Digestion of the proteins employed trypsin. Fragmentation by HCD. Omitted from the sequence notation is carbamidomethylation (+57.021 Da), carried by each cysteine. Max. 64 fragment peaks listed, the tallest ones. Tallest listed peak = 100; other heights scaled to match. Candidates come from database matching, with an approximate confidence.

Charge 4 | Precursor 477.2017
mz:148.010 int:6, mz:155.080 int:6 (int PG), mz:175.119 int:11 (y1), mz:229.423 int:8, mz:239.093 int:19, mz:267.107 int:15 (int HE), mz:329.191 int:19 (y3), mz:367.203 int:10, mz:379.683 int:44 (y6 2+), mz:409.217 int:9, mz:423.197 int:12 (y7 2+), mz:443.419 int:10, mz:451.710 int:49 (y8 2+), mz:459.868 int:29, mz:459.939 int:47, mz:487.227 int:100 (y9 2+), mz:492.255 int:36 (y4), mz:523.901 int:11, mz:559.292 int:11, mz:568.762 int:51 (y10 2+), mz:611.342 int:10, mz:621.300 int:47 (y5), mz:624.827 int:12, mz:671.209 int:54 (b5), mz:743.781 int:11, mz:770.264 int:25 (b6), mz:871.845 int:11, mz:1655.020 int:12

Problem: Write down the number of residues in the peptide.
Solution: The peptide is 16 residues long.

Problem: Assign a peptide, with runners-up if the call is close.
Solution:
- DCHEEVYAGSHQ(deam)YPGR, 99%